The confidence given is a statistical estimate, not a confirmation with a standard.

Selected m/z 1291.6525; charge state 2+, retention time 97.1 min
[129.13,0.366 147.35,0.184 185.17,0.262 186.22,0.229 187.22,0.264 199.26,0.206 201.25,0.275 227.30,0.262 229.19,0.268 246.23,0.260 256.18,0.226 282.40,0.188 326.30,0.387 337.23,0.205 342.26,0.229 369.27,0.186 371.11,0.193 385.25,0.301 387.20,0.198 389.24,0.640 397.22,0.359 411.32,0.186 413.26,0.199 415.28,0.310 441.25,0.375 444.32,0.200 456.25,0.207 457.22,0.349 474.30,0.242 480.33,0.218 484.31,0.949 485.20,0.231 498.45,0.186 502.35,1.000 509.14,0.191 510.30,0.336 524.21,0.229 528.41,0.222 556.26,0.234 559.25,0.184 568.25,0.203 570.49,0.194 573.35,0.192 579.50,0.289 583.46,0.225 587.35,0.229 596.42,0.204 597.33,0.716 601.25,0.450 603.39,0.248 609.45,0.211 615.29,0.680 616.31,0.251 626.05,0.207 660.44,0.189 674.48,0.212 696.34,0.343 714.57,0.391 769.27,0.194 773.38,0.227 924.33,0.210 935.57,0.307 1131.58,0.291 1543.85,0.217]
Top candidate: unknown
Measured neutral mass: 2581.290 Da

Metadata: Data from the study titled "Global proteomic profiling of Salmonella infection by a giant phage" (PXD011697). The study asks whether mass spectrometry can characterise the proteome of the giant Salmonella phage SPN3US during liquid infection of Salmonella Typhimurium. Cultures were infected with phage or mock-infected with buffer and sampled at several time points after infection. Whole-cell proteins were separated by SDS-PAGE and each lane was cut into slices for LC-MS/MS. The proteins had been digested by trypsin. Instrument: Orbitrap Fusion Lumos. Expect fragment mass errors of up to 0.5 m/z.